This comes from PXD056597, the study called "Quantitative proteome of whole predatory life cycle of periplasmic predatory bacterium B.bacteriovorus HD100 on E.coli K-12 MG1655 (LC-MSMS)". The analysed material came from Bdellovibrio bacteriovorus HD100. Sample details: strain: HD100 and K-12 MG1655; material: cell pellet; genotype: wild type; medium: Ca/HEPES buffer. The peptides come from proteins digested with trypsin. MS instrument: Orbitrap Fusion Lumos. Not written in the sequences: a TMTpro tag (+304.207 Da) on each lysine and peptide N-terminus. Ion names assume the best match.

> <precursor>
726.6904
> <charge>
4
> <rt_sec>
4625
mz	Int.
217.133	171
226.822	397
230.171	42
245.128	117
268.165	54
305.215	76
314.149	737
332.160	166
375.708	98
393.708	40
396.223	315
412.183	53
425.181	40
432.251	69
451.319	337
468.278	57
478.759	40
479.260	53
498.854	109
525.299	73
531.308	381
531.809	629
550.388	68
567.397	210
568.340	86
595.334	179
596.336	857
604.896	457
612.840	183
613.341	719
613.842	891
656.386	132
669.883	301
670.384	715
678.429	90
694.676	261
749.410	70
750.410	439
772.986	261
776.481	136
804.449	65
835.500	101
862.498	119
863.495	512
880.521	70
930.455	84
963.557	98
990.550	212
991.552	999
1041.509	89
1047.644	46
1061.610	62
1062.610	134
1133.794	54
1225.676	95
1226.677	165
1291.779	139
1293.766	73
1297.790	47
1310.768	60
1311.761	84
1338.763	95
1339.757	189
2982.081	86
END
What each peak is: cleaved tag 305.22, y1 451.32, y2 550.39, b5^2 567.40, b9^2 772.99, y4 776.48, b5 1133.79
Shortlist:
  KLLGLPAQDPAAGSLSPEVK (90%)
Calculated mass: 2902.7313 Da | Precursor error: +0.4 ppm | Taxon: Bdellovibrio bacteriovorus | Order taken from the database: K1-L5, P6-D9, P10-S16, P17-E18